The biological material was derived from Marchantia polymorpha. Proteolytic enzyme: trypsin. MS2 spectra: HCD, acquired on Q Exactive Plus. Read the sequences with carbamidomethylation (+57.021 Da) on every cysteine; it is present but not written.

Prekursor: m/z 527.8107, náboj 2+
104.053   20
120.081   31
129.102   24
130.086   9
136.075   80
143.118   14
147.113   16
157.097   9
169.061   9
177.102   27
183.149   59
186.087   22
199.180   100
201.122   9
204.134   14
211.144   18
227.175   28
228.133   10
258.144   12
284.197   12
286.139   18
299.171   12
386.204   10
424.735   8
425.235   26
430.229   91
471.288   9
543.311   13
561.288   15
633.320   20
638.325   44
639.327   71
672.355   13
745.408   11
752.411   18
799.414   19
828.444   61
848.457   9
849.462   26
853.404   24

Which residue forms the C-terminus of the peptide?
Lysine (K)

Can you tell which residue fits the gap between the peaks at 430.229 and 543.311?
Delta = 113.082; match: leucine or isoleucine (L/I) (residue mass 113.084).

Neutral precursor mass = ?
From (m/z − 1.00728) × 2 we get 1053.607 Da.

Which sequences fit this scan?
LIGVEIPEGK, very high

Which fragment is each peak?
[(129.102, "y1-H2O+"), (130.086, "y1-NH3+"), (147.113, "y1+"), (199.180, "a2+"), (204.134, "y2+"), (227.175, "b2+"), (284.197, "b3+"), (286.139, "int(GVE)"), (430.229, "y4+"), (543.311, "y5+"), (672.355, "y6+"), (828.444, "y8+")]

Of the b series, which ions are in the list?
b2 and b3.

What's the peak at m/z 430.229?
The ion y4+ gives the peak at m/z 430.229; it corresponds to the last 4 residues (PEGK), charge 1+.

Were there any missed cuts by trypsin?
There are none.